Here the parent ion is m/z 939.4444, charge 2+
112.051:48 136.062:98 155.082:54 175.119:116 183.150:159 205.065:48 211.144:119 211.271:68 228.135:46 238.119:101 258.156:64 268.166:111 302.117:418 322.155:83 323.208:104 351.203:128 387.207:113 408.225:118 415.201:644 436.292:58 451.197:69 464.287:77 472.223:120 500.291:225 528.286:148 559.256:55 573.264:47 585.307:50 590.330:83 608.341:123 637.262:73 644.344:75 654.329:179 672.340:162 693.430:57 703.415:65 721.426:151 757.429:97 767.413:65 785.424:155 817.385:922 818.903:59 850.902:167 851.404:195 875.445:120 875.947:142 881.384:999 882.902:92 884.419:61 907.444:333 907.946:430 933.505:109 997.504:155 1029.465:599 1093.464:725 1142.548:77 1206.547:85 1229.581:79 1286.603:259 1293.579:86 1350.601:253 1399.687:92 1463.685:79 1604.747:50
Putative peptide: LPGM(ox)IGSLPDPFGEEM(ox)R
Assignment confidence: confident
Modified residues: oxidation on M4 and oxidation on M16
Mass error: +2.3 ppm
Intensity explained: 88%
Bond coverage: 13 of 16
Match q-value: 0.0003
Source protein: Acid ceramidase (Asah1, Q9WV54)
Protein's organism: Mus musculus
Observed mass: 1876.874 Da
Residues the ladder does not order: P9-D10, P11-F12, G13-E14
Fragment annotation: y1 +R (175.119), y2 +M(ox) (322.155), y3 +E (451.197), y5 +GE (637.262), y7 +PF (881.384), y9 +PD (1093.464), y10 +L (1206.547), y11 +S (1293.579), y12 +G (1350.601), y13 +I (1463.685), y16++ +PGM(ox) (882.902), b2 +LP (211.144), b3 +G (268.166), b4 +M(ox) (415.201), b5 +I (528.286), b6 +G (585.307), b7 +S (672.340), b8 +L (785.424), b10 +PD (997.504), y2-CH4SO (258.156), y5-CH4SO (573.264), y7-CH4SO (817.385), y9-CH4SO (1029.465), y10-CH4SO (1142.548), y11-CH4SO (1229.581), y12-CH4SO (1286.603), y13-CH4SO (1399.687), y16-CH4SO++ (850.902), b4-CH4SO (351.203), b5-CH4SO (464.287), b7-CH4SO (608.341), b7-H2O (654.329), b8-CH4SO (721.426), b8-H2O (767.413), b10-CH4SO (933.505), a2 (183.150), a4 (387.207), a5 (500.291), a7 (644.344), a8 (757.429), p-CH4SO++ (907.444), internal-PG (155.082), internal-GM(ox) (205.065), internal-PGM(ox) (302.117), internal-PGM(ox)IG (472.223), internal-PGM(ox)IGS (559.256), y16-CH4SO++ 13C (851.404), p-CH4SO++ 13C (907.946)

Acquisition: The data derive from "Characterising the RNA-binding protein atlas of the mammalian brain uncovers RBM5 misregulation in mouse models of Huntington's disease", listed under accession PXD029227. This sample is of Mus musculus origin. Sample conditions: material: brain hemisphere dissociated cells; genotype: wild type (R6/2 littermate); treatment: UV cross-linked (254 nm); extract: oligo(dT) pull-down of RNA-bound peptides; method: Q Exactive HF, C18 nanoLC, DDA. Digestion enzyme: trypsin. Fragment ions were generated by HCD.